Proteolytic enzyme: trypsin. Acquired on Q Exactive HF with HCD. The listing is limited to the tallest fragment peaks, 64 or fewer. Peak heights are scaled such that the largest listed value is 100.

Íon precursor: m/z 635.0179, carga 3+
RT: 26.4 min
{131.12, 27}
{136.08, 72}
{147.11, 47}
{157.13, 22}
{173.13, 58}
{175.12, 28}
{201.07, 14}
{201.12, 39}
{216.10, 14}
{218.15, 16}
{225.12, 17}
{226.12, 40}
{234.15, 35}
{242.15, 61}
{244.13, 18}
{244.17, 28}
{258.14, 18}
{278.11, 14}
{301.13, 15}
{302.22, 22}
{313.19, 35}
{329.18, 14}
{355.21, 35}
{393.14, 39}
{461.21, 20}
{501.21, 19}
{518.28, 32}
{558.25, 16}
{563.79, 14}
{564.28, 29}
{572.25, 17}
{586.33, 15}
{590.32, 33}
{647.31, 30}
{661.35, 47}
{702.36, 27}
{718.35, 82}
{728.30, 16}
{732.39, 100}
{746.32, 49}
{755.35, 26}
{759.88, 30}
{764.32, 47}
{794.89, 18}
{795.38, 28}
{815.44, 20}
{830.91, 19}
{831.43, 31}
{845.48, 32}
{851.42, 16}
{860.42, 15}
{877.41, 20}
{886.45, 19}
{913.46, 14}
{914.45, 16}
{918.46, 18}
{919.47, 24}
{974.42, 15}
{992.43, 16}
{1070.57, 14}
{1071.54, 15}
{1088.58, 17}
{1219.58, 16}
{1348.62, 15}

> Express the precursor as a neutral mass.
Applying (m/z − 1.00728) × 3 yields 1902.032 Da.

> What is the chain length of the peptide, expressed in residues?
Number of residues: 18.

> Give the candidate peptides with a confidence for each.
MNKSQLIDKIAAGADISK (prob. 99%)

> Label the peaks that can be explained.
y1 (147.11), y2 (234.15), y5-H2O++ (258.14), internal IAAG (313.19), internal SQL (329.18), b5-NH3 (572.25), b10++ (586.33), y6 (590.32), y7 (661.35), b6 (702.36), y8 (732.39), b7 (815.44), y9 (845.48), y11 (1088.58)

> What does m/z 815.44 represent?
Assignment for m/z 815.44: b7, i.e. the first 7 residues (MNKSQLI), charge 1+.

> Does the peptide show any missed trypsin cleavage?
Total missed: 2 (after K3 and K9).